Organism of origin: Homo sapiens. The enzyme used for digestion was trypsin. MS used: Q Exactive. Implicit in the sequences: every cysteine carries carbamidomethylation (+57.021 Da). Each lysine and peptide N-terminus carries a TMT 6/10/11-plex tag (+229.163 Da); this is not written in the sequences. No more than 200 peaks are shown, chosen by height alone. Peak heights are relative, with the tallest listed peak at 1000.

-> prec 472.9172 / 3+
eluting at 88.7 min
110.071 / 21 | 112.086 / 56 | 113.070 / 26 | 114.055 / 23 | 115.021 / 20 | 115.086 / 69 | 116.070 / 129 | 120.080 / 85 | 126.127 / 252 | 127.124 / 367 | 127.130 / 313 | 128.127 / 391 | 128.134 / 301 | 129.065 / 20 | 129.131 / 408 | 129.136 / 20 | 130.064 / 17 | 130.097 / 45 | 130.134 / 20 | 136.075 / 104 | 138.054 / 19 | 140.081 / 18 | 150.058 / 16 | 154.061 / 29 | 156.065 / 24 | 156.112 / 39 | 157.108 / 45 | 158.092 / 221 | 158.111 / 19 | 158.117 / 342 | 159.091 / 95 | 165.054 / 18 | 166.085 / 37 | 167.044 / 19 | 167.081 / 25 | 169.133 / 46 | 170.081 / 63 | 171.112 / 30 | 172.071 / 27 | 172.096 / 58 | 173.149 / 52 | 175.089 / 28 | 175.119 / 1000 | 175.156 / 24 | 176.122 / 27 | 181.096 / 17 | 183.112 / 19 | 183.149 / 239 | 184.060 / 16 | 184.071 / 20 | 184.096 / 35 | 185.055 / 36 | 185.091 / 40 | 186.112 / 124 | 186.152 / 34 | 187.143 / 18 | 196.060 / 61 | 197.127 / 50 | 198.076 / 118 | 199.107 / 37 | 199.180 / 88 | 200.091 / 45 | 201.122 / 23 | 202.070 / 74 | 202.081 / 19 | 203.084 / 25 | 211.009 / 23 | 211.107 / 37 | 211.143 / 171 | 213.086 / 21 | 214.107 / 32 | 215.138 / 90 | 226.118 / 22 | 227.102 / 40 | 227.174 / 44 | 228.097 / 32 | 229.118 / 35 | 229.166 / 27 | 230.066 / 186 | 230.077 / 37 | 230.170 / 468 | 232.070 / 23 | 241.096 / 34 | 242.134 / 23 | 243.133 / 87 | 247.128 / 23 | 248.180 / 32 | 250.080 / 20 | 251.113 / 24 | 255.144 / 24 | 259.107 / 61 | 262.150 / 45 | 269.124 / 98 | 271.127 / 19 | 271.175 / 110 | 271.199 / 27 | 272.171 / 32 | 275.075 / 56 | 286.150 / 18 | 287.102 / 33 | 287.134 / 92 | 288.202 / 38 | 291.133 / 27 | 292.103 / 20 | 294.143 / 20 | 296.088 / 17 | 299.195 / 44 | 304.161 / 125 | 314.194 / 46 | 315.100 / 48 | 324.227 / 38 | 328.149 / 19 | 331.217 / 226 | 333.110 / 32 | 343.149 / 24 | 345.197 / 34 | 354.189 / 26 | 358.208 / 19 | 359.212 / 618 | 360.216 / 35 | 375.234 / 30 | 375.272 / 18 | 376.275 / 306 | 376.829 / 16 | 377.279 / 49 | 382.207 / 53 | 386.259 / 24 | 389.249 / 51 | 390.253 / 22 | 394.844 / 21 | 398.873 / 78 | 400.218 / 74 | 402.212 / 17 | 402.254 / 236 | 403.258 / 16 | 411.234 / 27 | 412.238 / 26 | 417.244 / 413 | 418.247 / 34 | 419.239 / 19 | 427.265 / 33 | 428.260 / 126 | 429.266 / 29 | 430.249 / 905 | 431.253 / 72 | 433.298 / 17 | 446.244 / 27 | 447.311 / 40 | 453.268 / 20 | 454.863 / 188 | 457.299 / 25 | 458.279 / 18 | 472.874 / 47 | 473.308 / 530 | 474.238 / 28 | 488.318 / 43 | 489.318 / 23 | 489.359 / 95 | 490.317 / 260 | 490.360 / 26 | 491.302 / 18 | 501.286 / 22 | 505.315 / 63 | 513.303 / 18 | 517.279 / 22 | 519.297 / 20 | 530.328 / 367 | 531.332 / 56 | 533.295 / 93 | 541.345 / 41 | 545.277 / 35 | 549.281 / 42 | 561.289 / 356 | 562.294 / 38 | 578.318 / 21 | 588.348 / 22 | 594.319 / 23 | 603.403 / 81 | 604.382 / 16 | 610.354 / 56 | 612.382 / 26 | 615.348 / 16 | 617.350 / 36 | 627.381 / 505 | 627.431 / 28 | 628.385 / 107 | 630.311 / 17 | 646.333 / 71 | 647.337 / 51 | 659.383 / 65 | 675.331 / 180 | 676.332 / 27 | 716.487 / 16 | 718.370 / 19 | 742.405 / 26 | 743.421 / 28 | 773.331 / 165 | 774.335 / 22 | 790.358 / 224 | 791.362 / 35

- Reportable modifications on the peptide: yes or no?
  No, none.

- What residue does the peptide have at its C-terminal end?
  Arginine, i.e. R.

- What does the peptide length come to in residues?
  Residue count: 10.

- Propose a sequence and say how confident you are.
  - EAMNDPLLER, 99%

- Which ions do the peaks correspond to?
  112.086 -> immonium R-NH3; 126.127 -> reporter ion; 127.124 -> reporter ion; 127.130 -> reporter ion; 128.127 -> reporter ion; 128.134 -> reporter ion; 129.131 -> reporter ion; 129.136 -> reporter ion; 130.134 -> reporter ion; 157.108 -> y1-H2O; 158.092 -> y1-NH3; 175.089 -> internal-AM-CO; 175.119 -> y1; 176.122 -> y1 13C; 183.149 -> internal-PL-CO; 185.091 -> internal-DP-CO; 199.180 -> internal-LL-CO; 202.081 -> internal-ND-CO; 203.084 -> internal-AM; 211.143 -> internal-PL; 213.086 -> internal-DP; 215.138 -> internal-LE-CO; 227.174 -> internal-LL; 230.077 -> internal-ND; 230.170 -> intact tag; 243.133 -> internal-LE; 286.150 -> y2-H2O; 287.134 -> y2-NH3; 304.161 -> y2; 314.194 -> y5^2+; 324.227 -> internal-PLL; 331.217 -> a1; 359.212 -> b1; 360.216 -> b1 13C; 400.218 -> y3-NH3; 402.254 -> a2; 403.258 -> a2 13C; 417.244 -> y3; 418.247 -> y3 13C; 430.249 -> b2; 431.253 -> b2 13C; 453.268 -> internal-PLLE; 513.303 -> y4-NH3; 530.328 -> y4; 531.332 -> y4 13C; 533.295 -> a3; 561.289 -> b3; 562.294 -> b3 13C; 610.354 -> y5-NH3; 627.381 -> y5; 628.385 -> y5 13C; 647.337 -> a4; 675.331 -> b4; 676.332 -> b4 13C; 742.405 -> y6; 773.331 -> b5-NH3; 774.335 -> b5-NH3 13C; 790.358 -> b5; 791.362 -> b5 13C